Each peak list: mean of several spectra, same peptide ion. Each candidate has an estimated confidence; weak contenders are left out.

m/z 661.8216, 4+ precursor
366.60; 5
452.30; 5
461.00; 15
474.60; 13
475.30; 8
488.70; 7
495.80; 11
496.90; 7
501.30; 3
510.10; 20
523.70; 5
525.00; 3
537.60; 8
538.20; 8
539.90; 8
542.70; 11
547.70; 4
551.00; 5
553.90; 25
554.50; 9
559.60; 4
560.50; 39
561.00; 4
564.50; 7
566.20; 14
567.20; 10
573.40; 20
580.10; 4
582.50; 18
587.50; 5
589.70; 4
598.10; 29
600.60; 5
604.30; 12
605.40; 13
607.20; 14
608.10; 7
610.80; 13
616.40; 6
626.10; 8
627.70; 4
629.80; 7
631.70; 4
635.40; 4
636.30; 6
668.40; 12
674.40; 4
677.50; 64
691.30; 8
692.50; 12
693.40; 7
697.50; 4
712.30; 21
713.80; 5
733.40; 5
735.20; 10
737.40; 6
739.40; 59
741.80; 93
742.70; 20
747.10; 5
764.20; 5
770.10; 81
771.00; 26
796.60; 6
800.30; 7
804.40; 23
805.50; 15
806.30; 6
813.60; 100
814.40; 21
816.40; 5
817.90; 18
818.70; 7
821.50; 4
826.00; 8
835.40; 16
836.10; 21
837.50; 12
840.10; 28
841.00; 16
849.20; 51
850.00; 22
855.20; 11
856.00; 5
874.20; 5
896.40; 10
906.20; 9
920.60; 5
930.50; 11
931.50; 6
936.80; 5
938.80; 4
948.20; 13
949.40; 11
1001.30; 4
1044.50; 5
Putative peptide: EVC(+57.02)HVPLIASGGAGTM(+15.99)EHFLEAFR - 99%
Chemical formula: C116H178N32O35S2; Cleavages seen: 8 of 23; From protein: Imidazole glycerol phosphate synthase subunit HisF (hisF, P60664); Protein positions: 198-221; Order not fixed by the main ion series: E1-L7, G14-F19, L20-R24
Fragment ions:
635.40 y5
677.50 y11(2+)
741.80 y13(2+)
770.10 y14(2+)
813.60 y15(2+)
849.20 y16(2+)
835.40 b7
553.90 b10(2+)
582.50 b11(2+)
610.80 b12(2+)
607.20 b5-H2O
930.50 b8-H2O
608.10 b5-H2O M+1
931.50 b8-H2O M+1

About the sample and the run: The sample was taken from Escherichia coli. The peptide ions were fragmented by CID. Fragments were measured at unit resolution, so match them within 0.5 m/z.